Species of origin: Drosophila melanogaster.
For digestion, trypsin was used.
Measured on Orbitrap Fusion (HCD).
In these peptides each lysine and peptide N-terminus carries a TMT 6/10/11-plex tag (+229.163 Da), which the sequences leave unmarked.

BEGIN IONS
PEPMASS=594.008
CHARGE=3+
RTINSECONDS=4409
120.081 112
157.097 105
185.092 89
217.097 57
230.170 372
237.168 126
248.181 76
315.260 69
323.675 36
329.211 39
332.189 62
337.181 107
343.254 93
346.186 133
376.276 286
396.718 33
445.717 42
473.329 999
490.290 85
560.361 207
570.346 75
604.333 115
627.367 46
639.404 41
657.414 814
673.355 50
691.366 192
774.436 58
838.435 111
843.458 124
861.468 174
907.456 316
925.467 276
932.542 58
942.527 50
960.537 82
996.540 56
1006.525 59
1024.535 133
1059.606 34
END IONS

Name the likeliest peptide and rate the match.
IM[Oxidation]NSFSVVPSPK (high)

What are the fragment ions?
[(376.276, "y1"), (473.329, "y2"), (237.168, "y2^2"), (560.361, "y3"), (657.414, "y4"), (329.211, "y4^2"), (343.254, "b1"), (490.290, "b2"), (604.333, "b3"), (691.366, "b4"), (838.435, "b5"), (925.467, "b6"), (1024.535, "b7"), (639.404, "y4-18"), (627.367, "b4-64"), (673.355, "b4-18"), (774.436, "b5-64"), (861.468, "b6-64"), (907.456, "b6-18"), (960.537, "b7-64"), (1006.525, "b7-18"), (1059.606, "b8-64"), (315.260, "a1"), (996.540, "a7"), (157.097, "internal PS-28"), (185.092, "internal PS"), (120.081, "Imm-F"), (230.170, "tag ion")]

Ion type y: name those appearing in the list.
y1, y2, y3 and y4.

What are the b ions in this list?
b1, b2, b3, b4, b5, b6 and b7.